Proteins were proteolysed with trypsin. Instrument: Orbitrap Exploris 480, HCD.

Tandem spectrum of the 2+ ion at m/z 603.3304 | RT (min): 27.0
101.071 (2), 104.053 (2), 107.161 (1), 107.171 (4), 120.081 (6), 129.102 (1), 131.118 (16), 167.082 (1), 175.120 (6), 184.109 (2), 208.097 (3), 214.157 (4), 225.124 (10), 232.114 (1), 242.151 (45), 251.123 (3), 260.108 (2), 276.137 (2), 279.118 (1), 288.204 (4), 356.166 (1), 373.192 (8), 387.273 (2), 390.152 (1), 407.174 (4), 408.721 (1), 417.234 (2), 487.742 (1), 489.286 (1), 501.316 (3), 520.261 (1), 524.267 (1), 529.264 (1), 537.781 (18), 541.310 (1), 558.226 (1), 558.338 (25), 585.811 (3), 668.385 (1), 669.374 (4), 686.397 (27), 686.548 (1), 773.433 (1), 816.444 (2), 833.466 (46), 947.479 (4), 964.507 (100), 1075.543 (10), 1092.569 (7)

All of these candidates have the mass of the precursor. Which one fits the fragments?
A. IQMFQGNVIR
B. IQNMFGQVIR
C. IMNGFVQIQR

Answer A: IQMFQGNVIR. Ion types: b and y; matched: 13 for A, 6 for B and 2 for C.

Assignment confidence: 0.99
Annotation: [(101.071, "Q immonium"), (104.053, "M immonium"), (120.081, "F immonium"), (175.120, "y_1+"), (214.157, "a_2+"), (225.124, "b_2-NH3+"), (232.114, "int(QM-CO)"), (242.151, "b_2+"), (251.123, "int(MF-CO)"), (260.108, "int(QM)"), (276.137, "int(FQ)"), (279.118, "int(MF)"), (288.204, "y_2+"), (356.166, "b_3-NH3+"), (373.192, "b_3+"), (387.273, "y_3+"), (407.174, "int(QMF)"), (408.721, "y_7-NH3++"), (417.234, "y_7++"), (501.316, "y_4+"), (520.261, "b_4+"), (541.310, "y_5-NH3+"), (558.338, "y_5+"), (669.374, "y_6-NH3+"), (686.397, "y_6+"), (816.444, "y_7-NH3+"), (833.466, "y_7+"), (947.479, "y_8-NH3+"), (964.507, "y_8+"), (1075.543, "y_9-NH3+"), (1092.569, "y_9+")]